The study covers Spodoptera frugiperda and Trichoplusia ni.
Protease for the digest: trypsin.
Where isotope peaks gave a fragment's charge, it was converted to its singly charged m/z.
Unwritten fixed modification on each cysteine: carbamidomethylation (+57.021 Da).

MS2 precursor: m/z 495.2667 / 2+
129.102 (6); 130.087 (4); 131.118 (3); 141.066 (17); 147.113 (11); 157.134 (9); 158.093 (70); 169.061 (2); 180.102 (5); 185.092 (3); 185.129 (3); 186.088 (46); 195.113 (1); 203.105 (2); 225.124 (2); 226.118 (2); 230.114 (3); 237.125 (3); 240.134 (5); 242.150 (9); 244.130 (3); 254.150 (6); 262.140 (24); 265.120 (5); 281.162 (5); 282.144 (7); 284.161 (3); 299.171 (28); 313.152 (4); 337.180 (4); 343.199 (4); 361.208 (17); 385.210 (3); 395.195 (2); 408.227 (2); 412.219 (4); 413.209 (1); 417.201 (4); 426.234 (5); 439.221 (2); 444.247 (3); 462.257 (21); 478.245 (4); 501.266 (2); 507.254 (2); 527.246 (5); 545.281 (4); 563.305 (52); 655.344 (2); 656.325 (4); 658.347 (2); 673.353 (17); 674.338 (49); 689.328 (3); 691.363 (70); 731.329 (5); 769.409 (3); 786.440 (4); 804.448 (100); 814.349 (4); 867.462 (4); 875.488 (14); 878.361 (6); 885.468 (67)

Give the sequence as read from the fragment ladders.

The precursor appears at m/z 495.2667 with charge 2+; its neutral mass is 988.519 Da.

y-ion ladder, read starting at the C-terminus, from H2O plus a proton (19.018):
y1 147.113: +128.095 = K
y2 262.140: +115.027 = D
y3 361.208: +99.068 = V
y4 462.257: +101.049 = T
y5 563.305: +101.048 = T
y6 691.363: +128.058 = Q
y7 804.448: +113.085 = L/I
y8 875.488: +71.040 = A
Last y ion to whole peptide (MH+): 114.04 = N

From a start of one proton (1.007), the b ions read from the N-terminal end:
b2 186.088: +185.081 = a gap that could be A + N, or G + Q
b3 299.171: +113.083 = L/I

Match = NALQTTVDK, mass (calc.) = 988.519 Da. Caveat: nothing in these steps tells L from I.

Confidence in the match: almost certain
Annotated peaks:
129.102  y1-H2O
130.087  y1-NH3
147.113  y1
157.134  int(AL-CO)
158.093  a2
169.061  b2-NH3
185.092  int(TT-H2O)
185.129  int(AL)
186.088  b2
203.105  int(TT)
230.114  int(QT)
242.150  int(LQ)
244.130  y2-H2O
262.140  y2
281.162  b3-H2O
282.144  b3-NH3
299.171  b3
337.180  y6-H2O++
343.199  y3-H2O
361.208  y3
417.201  int(TTVD)
444.247  y4-H2O
462.257  y4
563.305  y5
673.353  y6-H2O
674.338  y6-NH3
691.363  y6
786.440  y7-H2O
804.448  y7
875.488  y8